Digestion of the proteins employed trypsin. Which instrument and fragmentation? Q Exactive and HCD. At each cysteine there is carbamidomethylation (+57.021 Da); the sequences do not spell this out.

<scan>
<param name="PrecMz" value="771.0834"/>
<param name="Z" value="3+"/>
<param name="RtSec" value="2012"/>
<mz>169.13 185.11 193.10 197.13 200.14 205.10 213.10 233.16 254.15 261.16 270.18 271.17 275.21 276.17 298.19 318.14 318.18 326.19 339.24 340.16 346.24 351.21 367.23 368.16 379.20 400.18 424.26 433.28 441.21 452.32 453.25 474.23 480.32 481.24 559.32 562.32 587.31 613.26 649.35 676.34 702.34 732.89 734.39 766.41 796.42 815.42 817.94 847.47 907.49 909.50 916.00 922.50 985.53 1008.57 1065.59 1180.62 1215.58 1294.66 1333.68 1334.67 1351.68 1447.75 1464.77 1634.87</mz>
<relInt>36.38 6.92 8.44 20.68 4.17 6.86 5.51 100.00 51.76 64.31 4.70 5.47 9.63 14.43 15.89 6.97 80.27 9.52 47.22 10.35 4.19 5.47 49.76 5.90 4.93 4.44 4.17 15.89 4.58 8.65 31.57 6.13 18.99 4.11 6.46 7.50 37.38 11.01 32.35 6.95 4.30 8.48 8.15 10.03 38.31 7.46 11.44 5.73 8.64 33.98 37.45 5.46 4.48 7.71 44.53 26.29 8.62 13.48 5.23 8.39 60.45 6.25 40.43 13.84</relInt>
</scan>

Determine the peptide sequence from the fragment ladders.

The precursor sits at m/z 771.0834 with charge 3+, so the neutral mass is 2310.228 Da.

The y ions, taken from the C-terminus, build up from water plus a proton (19.018):
y2 275.21: +256.19 = maybe K + K
y3 346.24: +71.03 = A
y4 433.28: +87.04 = S
y5 562.32: +129.04 = E
y6 649.35: +87.03 = S
y7 796.42: +147.07 = F
y8 909.50: +113.08 = L/I
y9 1008.57: +99.07 = V
y10 1065.59: +57.02 = G
y11 1180.62: +115.03 = maybe D
y12 1294.66: +114.04 = N
y13 1351.68: +57.02 = G
y14 1464.77: +113.09 = L/I
y16 1634.87: +170.10 = a gap that fits A + V, or G + L/I (order open)
The gap from the last y ion to the whole peptide (MH+) is 676.37, which corresponds to a stretch of undetermined residues

Start at 1.007 (a proton) and follow the b series from the N-terminus:
b2 261.16: +260.15 = a gap that fits F + L/I (order open)
b3 318.18: +57.02 = G
b4 481.24: +163.06 = Y
b ion 734.39: +253.15 = a gap that fits P + R (order open)
b ion 847.47: +113.08 = L/I

Across the two ladders, b 481.24 to the complement of y 1634.87: 196.13 = a gap that fits P + V (order open)
Across the two ladders, b 734.39 to the complement of y 1634.87: 57.02 = G

Sequence with mass gaps: [gap 260.15]GY[gap 196.13]GLLGN[gap 115.03]GVLFSESA[gap 256.19]. L stands for leucine or isoleucine, which have the same mass.

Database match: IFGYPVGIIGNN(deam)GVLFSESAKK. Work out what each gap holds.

IF weighs 260.152, for the gap of 260.15.
PV weighs 196.121, for the gap of 196.13.
N(deam) weighs 115.027, for the gap of 115.03.
KK weighs 256.190, for the gap of 256.19.
The peptide's calculated mass is 2310.226 Da.

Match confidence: confident
Peak labels: a2 233.16 | b3 318.18 | b2 261.16 | y13 1351.68 | internal PVG 254.15 | internal PVGI 367.23 | y10 1065.59 | y14 1464.77 | y7 796.42 | y18++ 916.00 | internal PV-CO 169.13 | y8 909.50 | y6 649.35 | a4 453.25 | y11 1180.62 | internal PV 197.13 | internal PVGII 480.32 | y4 433.28 | y16 1634.87 | y12 1294.66 | y16++ 817.94 | y2 275.21 | y18-NH3++ 907.49 | y14++ 732.89 | y13-NH3 1334.67 | b7 734.39 | y9 1008.57 | y5 562.32 | internal GYP 318.14 | y13++ 676.34 | internal FG 205.10 | y14-NH3 1447.75 | internal FGY 368.16 | b8 847.47 | y13-H2O 1333.68 | internal VGI 270.18 | internal IGNN(deam) 400.18 | y3 346.24 | internal AK 200.14 | b4 481.24